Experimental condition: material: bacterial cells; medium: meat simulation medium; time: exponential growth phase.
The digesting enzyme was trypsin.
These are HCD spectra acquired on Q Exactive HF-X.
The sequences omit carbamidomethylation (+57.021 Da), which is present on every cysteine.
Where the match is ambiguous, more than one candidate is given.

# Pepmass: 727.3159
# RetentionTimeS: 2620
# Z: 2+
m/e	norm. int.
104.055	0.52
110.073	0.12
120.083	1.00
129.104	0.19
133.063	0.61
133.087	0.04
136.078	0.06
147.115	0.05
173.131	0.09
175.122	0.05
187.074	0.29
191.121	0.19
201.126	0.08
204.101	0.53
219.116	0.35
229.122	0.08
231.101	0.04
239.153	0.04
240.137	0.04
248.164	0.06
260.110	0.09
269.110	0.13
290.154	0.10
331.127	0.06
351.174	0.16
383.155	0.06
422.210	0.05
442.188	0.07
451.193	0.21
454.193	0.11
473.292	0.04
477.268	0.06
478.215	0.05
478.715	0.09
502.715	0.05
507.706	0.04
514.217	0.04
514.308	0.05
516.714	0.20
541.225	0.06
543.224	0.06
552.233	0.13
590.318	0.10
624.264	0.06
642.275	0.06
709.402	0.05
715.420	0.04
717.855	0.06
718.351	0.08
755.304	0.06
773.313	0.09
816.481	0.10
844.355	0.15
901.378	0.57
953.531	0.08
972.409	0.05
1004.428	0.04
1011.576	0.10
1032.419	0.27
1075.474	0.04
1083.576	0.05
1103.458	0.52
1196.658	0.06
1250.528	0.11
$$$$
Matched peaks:
m/z 104.055: Imm-M
m/z 110.073: Imm-H
m/z 120.083: Imm-F
m/z 133.063: y_1
m/z 187.074: y_2-NH3
m/z 191.121: internal AF-CO
m/z 204.101: y_2
m/z 219.116: internal AF
m/z 260.110: internal MAG
m/z 269.110: b_2
m/z 290.154: internal AFA
m/z 351.174: y_3
m/z 383.155: b_3
m/z 422.210: y_4
m/z 442.188: b_9-H2O^2+
m/z 451.193: b_9^2+
m/z 454.193: b_4
m/z 507.706: b_10-H2O^2+
m/z 516.714: b_10^2+
m/z 541.225: b_5
m/z 543.224: b_11-H2O^2+
m/z 552.233: b_11^2+
m/z 624.264: b_6-H2O
m/z 642.275: b_6
m/z 755.304: b_7-H2O
m/z 773.313: b_7
m/z 844.355: b_8
m/z 901.378: b_9
m/z 1004.428: a_10
m/z 1032.419: b_10
m/z 1103.458: b_11
m/z 1250.528: b_12
Peptide matches:
#1 MHNASTMAGMAFAN [99%]
Mods: none
Chemical formula: C59H92N18O19S3
Precursor error: +15.4 ppm
Bonds covered: 12 of 13
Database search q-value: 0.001
Cleavage: one end was not made by the enzyme